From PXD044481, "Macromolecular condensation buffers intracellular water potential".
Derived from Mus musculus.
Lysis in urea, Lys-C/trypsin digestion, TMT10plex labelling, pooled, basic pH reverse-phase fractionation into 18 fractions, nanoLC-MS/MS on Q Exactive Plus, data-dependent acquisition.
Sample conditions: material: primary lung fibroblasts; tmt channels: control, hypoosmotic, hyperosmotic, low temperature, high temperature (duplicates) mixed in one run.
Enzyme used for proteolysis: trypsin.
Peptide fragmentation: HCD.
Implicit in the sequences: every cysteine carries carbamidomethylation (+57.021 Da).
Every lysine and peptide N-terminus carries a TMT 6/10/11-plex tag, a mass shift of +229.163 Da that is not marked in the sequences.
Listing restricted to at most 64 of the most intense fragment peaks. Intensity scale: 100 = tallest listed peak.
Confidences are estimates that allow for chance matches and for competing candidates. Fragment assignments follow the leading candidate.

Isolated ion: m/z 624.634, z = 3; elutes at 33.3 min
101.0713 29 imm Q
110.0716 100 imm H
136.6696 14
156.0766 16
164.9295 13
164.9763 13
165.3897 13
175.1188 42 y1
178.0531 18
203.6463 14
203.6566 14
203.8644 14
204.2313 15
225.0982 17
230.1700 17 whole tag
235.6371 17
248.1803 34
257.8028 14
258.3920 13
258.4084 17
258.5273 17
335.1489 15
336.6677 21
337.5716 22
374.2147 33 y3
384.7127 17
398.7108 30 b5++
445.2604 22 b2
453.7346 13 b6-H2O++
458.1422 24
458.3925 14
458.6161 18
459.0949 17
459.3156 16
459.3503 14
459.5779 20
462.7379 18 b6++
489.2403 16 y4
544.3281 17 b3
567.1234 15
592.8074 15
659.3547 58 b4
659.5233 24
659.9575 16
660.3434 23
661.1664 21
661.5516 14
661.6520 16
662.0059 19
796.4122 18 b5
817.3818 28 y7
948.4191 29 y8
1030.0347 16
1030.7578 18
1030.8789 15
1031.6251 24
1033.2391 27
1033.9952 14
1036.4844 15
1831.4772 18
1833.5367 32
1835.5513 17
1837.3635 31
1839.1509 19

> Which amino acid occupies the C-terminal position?
Arginine (R)

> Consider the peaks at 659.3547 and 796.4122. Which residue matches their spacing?
They sit 137.0575 apart, and that matches histidine (H) (residue mass 137.0589).

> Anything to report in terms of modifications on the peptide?
Yes, modified as follows: deamidation on N4.

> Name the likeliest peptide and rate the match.
#1 QSVN[+0.9840]HQMAQEDAQR - very strong, 99%

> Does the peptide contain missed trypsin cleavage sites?
There are none.

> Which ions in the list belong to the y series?
y1, y3, y4, y7 and y8.

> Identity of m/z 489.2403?
m/z 489.2403 corresponds to y4, i.e. the last 4 residues (DAQR), charge 1+.